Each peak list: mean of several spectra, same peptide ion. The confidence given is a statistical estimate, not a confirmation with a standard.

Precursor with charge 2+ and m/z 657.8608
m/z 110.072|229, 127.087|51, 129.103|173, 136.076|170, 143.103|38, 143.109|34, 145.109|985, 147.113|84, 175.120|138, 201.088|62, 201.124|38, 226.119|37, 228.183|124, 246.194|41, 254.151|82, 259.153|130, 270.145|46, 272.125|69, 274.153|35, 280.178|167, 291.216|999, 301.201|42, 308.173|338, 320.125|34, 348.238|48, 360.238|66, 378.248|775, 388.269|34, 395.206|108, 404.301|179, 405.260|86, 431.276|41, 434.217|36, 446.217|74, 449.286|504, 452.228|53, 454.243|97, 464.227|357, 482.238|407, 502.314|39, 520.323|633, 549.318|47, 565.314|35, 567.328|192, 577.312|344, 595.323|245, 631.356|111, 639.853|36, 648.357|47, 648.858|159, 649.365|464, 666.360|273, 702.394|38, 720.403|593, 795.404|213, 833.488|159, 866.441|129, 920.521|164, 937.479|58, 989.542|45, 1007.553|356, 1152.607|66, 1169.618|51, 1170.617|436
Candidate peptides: {"[iTRAQ4plex]-YSSLAEAASK[iTRAQ4plex]": 0.99}
Calculated mass: 1313.7071 Da
Matched intensity: 79%
Peak annotations: 136.076 = immonium Y | 145.109 = cleaved tag | 201.088 = internal AE | 201.124 = internal SL | 272.125 = internal AEA | 280.178 = a1 | 291.216 = y1 | 308.173 = b1 | 360.238 = y2-H2O | 378.248 = y2 | 395.206 = b2 | 431.276 = y3-H2O | 449.286 = y3 | 454.243 = a3 | 464.227 = b3-H2O | 482.238 = b3 | 502.314 = y4-H2O | 520.323 = y4 | 567.328 = a4 | 577.312 = b4-H2O | 595.323 = b4 | 631.356 = y5-H2O | 648.858 = prec-H2O++ | 649.365 = y5 | 666.360 = b5 | 702.394 = y6-H2O | 720.403 = y6 | 795.404 = b6 | 833.488 = y7 | 866.441 = b7 | 920.521 = y8 | 937.479 = b8 | 989.542 = y9-H2O | 1007.553 = y9

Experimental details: The material is from Plasmodium falciparum. Fragmentation mode: HCD.